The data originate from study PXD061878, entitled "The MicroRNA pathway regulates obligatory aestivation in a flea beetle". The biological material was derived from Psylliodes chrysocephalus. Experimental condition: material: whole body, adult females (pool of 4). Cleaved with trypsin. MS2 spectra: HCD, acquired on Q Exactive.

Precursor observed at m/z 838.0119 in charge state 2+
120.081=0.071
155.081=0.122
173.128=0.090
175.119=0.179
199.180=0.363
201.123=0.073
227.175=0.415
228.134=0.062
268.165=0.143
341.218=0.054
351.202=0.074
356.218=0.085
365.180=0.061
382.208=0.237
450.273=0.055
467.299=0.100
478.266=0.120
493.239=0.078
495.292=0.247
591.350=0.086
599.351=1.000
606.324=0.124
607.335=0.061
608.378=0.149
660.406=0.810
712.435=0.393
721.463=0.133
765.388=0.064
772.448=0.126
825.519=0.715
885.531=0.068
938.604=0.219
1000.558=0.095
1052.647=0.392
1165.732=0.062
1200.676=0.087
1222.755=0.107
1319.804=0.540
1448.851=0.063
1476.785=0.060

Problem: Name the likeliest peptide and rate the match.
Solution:
- ILEPGLNILIPIVDR (prob. 99%)

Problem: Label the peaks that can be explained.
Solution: y1 (175.119); y5 (599.351); y6 (712.435); y7 (825.519); y8 (938.604); y9 (1052.647); y10 (1165.732); y11 (1222.755); y12 (1319.804); y12 2+ (660.406); y13 (1448.851); b2 (227.175); b3 (356.218); a2 (199.180); internal-PG (155.081); internal-LN (228.134); internal-PGL (268.165); internal-LNI (341.218); internal-PGLN (382.208); internal-PGLNI (495.292); internal-PGLNIL (608.378)

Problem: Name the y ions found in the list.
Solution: y1, y5, y6, y7, y8, y9, y10, y11, y12 and y13.